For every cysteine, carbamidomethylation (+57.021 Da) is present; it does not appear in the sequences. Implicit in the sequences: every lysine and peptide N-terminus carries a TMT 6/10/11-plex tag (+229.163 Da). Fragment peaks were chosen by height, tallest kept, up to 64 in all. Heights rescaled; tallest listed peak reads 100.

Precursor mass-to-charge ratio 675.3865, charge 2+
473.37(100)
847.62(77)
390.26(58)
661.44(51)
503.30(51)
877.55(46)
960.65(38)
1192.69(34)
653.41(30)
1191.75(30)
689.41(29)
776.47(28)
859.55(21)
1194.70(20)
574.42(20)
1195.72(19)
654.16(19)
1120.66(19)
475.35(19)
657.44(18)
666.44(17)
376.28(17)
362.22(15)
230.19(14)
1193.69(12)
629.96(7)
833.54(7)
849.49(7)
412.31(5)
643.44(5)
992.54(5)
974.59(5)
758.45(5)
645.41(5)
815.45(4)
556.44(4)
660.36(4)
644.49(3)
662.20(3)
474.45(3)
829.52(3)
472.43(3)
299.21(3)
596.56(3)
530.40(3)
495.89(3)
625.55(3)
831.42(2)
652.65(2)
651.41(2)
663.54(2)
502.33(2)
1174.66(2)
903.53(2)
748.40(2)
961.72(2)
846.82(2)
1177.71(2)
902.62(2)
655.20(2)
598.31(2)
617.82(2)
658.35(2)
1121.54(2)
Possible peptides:
1) CIWSTPK [very high, 99%]
Modified residues: only the fixed ones | Error: +0.4 ppm | Share of listed intensity explained: 67% | Bond coverage: 6 of 6 | Precursor neutral mass: 1348.758 Da
Peak labels:
473.37(100) <y2>
847.62(77) <y5>
390.26(58) <b1>
661.44(51) <y4 or a3>
503.30(51) <b2>
877.55(46) <b5>
960.65(38) <y6>
1192.69(34) <unknown>
653.41(30) <unknown>
1191.75(30) <unknown>
689.41(29) <b3>
776.47(28) <b4>
859.55(21) <b5-H2O>
1194.70(20) <unknown>
574.42(20) <y3>
1195.72(19) <unknown>
654.16(19) <unknown>
1120.66(19) <unknown>
475.35(19) <a2>
657.44(18) <unknown>
666.44(17) <parent-H2O++>
376.28(17) <y1>
362.22(15) <a1>
230.19(14) <unknown>
1193.69(12) <unknown>
629.96(7) <unknown>
833.54(7) <unknown>
849.49(7) <a5>
412.31(5) <unknown>
643.44(5) <y4-H2O>
992.54(5) <unknown>
974.59(5) <b6>
758.45(5) <b4-H2O>
645.41(5) <unknown>
815.45(4) <unknown>
556.44(4) <y3-H2O>
660.36(4) <unknown>
644.49(3) <unknown>
662.20(3) <unknown>
474.45(3) <y2 M+1>
829.52(3) <y5-H2O>
472.43(3) <unknown>
299.21(3) <unknown>
596.56(3) <unknown>
530.40(3) <unknown>
495.89(3) <unknown>
625.55(3) <unknown>
831.42(2) <unknown>
652.65(2) <unknown>
651.41(2) <unknown>
663.54(2) <unknown>
502.33(2) <unknown>
1174.66(2) <unknown>
903.53(2) <unknown>
748.40(2) <a4>
961.72(2) <y6 M+1>
846.82(2) <unknown>
1177.71(2) <unknown>
902.62(2) <unknown>
655.20(2) <unknown>
598.31(2) <unknown>
617.82(2) <unknown>
658.35(2) <unknown>
1121.54(2) <unknown>

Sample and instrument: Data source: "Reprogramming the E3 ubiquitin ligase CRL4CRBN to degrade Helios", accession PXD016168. This sample is of Homo sapiens origin. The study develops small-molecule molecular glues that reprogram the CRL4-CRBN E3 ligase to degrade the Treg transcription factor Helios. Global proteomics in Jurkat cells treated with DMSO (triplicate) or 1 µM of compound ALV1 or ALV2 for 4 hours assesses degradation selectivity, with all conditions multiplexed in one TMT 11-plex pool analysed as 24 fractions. Conditions of this sample: run type: fraction series; strain: Jurkat; material: cells; health: T-cell acute lymphoblastic leukemia cell line; time: 4 hours; tmt channels: vehicle (DMSO) x3, ALV1 1 µM, ALV2 1 µM; fraction: 15. The digestion used trypsin. Instrument and fragmentation method: Orbitrap Fusion Lumos, CID. Fragments were measured at unit resolution, so match them within 0.5 m/z.